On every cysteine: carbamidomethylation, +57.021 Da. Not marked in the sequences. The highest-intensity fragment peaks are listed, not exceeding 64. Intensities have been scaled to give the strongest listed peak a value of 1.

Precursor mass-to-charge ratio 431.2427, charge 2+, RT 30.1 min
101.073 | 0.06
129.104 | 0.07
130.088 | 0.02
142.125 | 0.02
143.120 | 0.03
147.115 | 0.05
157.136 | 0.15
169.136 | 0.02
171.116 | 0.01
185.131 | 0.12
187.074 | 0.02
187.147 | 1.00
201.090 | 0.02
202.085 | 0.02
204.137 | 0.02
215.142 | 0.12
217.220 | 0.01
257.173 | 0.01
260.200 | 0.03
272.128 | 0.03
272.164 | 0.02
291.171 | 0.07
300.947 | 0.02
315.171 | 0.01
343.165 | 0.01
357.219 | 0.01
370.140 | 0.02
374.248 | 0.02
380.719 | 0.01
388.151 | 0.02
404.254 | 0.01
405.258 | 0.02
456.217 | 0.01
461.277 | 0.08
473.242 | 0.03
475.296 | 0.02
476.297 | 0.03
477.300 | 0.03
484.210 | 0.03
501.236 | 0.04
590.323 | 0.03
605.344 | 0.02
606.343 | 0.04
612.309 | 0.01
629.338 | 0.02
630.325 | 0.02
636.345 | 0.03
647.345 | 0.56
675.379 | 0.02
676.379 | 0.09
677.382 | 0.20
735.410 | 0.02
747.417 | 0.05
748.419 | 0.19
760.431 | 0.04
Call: TLGESNLK (confident)
Chemical formula: C36H64N10O14
Calculated monoisotopic mass: 860.4603 Da
Backbone bonds with an ion: 7 of 7
From protein: ABC transporter permease (RAK27_07310, A0AAW9K214)
Residues: 230-237
Organism: Carnobacterium maltaromaticum
Neutral mass: 860.471 Da
Order taken from the database: none
Labelled peaks:
101.073 | 0.06 ?
129.104 | 0.07 y1-H2O
130.088 | 0.02 y1-NH3
142.125 | 0.02 ?
143.120 | 0.03 LG-CO internal
147.115 | 0.05 y1
157.136 | 0.15 ?
169.136 | 0.02 ?
171.116 | 0.01 LG internal
185.131 | 0.12 ?
187.074 | 0.02 GE internal
187.147 | 1.00 a2
201.090 | 0.02 ?
202.085 | 0.02 SN internal
204.137 | 0.02 ?
215.142 | 0.12 b2
217.220 | 0.01 ?
257.173 | 0.01 ?
260.200 | 0.03 y2
272.128 | 0.03 ?
272.164 | 0.02 b3
291.171 | 0.07 ?
300.947 | 0.02 ?
315.171 | 0.01 y6-H2O^2
343.165 | 0.01 ?
357.219 | 0.01 y3-NH3
370.140 | 0.02 ?
374.248 | 0.02 y3
380.719 | 0.01 y7^2
388.151 | 0.02 GESN internal
404.254 | 0.01 ?
405.258 | 0.02 ?
456.217 | 0.01 ?
461.277 | 0.08 y4
473.242 | 0.03 ?
475.296 | 0.02 ?
476.297 | 0.03 ?
477.300 | 0.03 ?
484.210 | 0.03 ?
501.236 | 0.04 ?
590.323 | 0.03 y5
605.344 | 0.02 ?
606.343 | 0.04 ?
612.309 | 0.01 ?
629.338 | 0.02 y6-H2O
630.325 | 0.02 ?
636.345 | 0.03 ?
647.345 | 0.56 y6
675.379 | 0.02 ?
676.379 | 0.09 ?
677.382 | 0.20 ?
735.410 | 0.02 ?
747.417 | 0.05 ?
748.419 | 0.19 ?
760.431 | 0.04 y7
Probably mixed in: IAAEAISGK (2+, m/z 430.25): b2 185.13, y2 204.14, y3 291.17, y4 404.25, y5 475.30, y7 675.38

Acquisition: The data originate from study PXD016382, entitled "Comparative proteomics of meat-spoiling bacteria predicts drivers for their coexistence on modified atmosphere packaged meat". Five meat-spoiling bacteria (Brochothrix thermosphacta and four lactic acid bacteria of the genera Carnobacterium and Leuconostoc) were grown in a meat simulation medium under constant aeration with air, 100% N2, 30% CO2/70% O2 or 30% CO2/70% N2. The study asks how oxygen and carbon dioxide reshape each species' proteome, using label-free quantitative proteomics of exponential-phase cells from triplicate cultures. Recorded for this sample: material: bacterial cells; medium: meat simulation medium; time: exponential growth phase. Digest: trypsin. Instrument and fragmentation method: Q Exactive HF-X, HCD.